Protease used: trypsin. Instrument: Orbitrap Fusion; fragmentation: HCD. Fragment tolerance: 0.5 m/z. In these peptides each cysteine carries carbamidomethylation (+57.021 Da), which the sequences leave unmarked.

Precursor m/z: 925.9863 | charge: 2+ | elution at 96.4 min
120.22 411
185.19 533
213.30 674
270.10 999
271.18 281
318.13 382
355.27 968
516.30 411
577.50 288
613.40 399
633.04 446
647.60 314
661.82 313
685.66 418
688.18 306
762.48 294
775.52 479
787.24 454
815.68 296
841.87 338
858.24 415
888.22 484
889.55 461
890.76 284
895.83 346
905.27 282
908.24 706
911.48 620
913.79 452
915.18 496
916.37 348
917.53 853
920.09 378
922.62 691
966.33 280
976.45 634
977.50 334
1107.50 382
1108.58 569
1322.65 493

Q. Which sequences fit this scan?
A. {"VIGIFTLMSNQMNLNR": 0.99}

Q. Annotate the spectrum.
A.
* 120.22 = imm. F
* 185.19 = a2+
* 213.30 = b2+
* 270.10 = b3+
* 516.30 = y4+
* 613.40 = b6-H2O+
* 661.82 = y11++
* 775.52 = y6+
* 889.55 = y7+
* 976.45 = y8+
* 977.50 = y8+ isotope
* 1107.50 = y9+